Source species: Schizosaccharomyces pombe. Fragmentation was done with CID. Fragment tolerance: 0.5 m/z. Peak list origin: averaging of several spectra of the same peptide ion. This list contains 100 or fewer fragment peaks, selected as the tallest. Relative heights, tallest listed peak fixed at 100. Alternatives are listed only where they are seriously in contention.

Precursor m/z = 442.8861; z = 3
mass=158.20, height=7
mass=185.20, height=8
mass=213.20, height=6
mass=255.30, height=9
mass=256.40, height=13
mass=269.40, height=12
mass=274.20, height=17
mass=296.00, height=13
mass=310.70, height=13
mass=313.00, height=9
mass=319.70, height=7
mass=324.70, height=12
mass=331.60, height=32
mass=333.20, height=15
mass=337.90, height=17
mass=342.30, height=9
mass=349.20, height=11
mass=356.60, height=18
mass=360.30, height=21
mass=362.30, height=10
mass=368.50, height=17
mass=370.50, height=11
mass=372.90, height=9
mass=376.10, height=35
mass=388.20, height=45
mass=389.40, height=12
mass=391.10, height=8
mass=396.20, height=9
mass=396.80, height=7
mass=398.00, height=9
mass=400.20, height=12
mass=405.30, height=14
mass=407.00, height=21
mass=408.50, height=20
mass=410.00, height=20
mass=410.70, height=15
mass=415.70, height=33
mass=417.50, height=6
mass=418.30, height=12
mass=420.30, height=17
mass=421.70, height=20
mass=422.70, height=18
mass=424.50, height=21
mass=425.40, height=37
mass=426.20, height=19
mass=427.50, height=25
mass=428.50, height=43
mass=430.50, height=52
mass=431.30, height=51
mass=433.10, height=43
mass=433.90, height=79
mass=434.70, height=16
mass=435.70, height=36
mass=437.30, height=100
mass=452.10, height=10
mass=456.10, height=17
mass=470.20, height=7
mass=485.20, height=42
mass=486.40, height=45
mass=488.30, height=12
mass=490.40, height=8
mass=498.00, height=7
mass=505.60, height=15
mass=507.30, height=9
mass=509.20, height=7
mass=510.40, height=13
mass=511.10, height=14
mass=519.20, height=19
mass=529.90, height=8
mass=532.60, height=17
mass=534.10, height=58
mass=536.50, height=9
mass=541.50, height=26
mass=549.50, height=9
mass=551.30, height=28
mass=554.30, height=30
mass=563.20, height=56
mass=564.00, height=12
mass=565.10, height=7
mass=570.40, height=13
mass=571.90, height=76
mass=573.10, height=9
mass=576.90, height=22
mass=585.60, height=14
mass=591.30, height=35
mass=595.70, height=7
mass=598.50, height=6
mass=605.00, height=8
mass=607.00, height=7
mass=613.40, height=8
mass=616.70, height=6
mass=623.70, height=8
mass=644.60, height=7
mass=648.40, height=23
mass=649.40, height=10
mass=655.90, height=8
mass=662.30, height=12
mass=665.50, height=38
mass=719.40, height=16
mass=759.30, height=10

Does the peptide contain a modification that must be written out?
No modification to report.

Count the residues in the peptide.
Its length is 12 residues.

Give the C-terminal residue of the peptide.
R (arginine).

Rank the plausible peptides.
ALDGAYANYNVR
ID confidence: 99%

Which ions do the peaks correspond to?
y1-NH3 158.20, b2 185.20, y2 274.20, b7^2+ 331.60, y3 388.20, y3 isotope 389.40, precursor-H2O^3+ 437.30, b9^2+ 470.20, y4 551.30, y10^2+ 571.90, b11^2+ 576.90, b6 591.30, b7 662.30, y5 665.50

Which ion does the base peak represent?
The signal at m/z 437.30 corresponds to precursor-H2O^3+, namely the whole peptide after loss of water.

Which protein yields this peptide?
Hydroxymethylglutaryl-CoA synthase (hcs1, P54874), residues 217 to 228.

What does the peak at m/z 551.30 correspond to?
The ion y4 accounts for m/z 551.30: the last 4 residues (YNVR), charge 1+.